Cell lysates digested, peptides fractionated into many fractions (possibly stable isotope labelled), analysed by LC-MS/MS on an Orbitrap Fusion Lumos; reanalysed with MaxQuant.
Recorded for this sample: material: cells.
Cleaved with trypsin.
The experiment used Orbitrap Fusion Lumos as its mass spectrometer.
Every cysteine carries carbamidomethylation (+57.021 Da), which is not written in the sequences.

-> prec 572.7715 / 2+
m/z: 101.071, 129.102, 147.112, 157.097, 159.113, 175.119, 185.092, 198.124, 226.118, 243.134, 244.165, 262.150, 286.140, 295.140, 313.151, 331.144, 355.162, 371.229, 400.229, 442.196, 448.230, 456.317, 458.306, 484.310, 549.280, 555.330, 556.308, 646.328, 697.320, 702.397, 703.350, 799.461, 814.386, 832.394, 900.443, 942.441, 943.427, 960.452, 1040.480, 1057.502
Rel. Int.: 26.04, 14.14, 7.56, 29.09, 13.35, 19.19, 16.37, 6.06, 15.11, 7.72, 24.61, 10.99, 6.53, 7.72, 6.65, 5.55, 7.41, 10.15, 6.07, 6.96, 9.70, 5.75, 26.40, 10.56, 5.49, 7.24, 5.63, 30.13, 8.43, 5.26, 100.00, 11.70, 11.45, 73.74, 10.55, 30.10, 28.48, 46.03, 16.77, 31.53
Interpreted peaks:
y1 +R: 175.119
y2 +S: 262.150
y3 +W: 448.230
y4 +T: 549.280
y5 +P: 646.328
y6 +G: 703.350
y7 +E: 832.394
y8 +Q: 960.452
y9 +P: 1057.502
b2 +SP: 185.092
b3 +Q: 313.151
b4 +E: 442.196
b7 +GPT: 697.320
y7-H2O: 814.386
y8-H2O: 942.441
y8-NH3: 943.427
y9-NH3: 1040.480
b3-H2O: 295.140
a2: 157.097
internal-PQ-CO: 198.124
internal-PQ: 226.118
internal-PQE: 355.162
immonium Q: 101.071
Rank 1: SPQEGPTWSR
Assignment confidence: confident, 99%
Not ruled out: none
Formula: C49H73N15O17 | Calculated mass: 1143.5309 Da | Precursor mass error: -2.1 ppm | Residues whose order the peaks leave open: none